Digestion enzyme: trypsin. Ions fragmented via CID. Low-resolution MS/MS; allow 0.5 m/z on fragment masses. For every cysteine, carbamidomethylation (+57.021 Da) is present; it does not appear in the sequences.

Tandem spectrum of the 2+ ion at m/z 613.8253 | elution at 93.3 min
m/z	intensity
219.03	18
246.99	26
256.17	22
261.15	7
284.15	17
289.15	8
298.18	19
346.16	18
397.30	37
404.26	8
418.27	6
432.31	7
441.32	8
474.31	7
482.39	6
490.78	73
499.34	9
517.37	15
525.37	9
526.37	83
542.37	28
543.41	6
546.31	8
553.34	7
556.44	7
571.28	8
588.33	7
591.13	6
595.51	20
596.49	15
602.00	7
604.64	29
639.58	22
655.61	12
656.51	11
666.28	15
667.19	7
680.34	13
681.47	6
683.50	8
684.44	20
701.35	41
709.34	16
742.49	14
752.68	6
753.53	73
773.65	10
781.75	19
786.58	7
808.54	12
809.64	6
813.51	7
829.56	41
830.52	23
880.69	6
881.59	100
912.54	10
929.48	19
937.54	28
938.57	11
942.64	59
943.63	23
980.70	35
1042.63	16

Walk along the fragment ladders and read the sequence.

A neutral mass of 1225.636 Da follows from the precursor at m/z 613.8253 with charge 2+.

The y ions, taken from the C-terminus, build up from water plus a proton (19.018):
y? 298.18: +279.16 = a gap (residues unknown)
y? 397.30: +99.12 = V
y? 526.37: +129.07 = E
y? 639.58: +113.21 = L/I
y? 753.53: +113.95 = N
y? 881.59: +128.06 = K/Q
y? 980.70: +99.11 = V
Remaining mass between the last y ion and MH+: 245.94 = tentatively D + M, or F + V, or M(+15.99) + V, order unknown

b ladder, starting at 1.007 for a proton, read from the N-terminus:
b2 246.99: +245.98 = tentatively D + M, or F + V, or M(+15.99) + V, order unknown
b3 346.16: +99.17 = V
b4 474.31: +128.15 = K/Q
b5 588.33: +114.02 = N
b6 701.35: +113.02 = L/I
b8 929.48: +228.13 = tentatively D + L/I, or E + V, or M + P, or N + N, order unknown
b9 1042.63: +113.15 = L/I
MH+ less water exceeds the last b ion by 166.00, corresponding to a gap (residues unknown)

So far the sequence reads [245.98]V(K/Q)NLEVL[166.00], with masses in place of the unread parts. Each L may be isoleucine.

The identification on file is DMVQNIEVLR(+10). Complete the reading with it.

The gap of 245.98 is DM, calculated 246.067.
The gap of 166.00 is R(+10), calculated 166.109.
The peptide's calculated mass is 1225.636 Da.

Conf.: very high, 99%
Fragment matches: a2 = 219.03, b2 = 246.99, y2 = 298.18, b3 = 346.16, y3 = 397.30, y7-H2O++ = 432.31, y7++ = 441.32, b4 = 474.31, y8++ = 490.78, y4 = 526.37, y9++ = 556.44, b5-NH3 = 571.28, b5 = 588.33, y5 = 639.58, b6-H2O = 683.50, b6-NH3 = 684.44, b6 = 701.35, y6 = 753.53, b7-NH3 = 813.51, y7 = 881.59, b8-NH3 = 912.54, b8 = 929.48, y8 = 980.70, b9 = 1042.63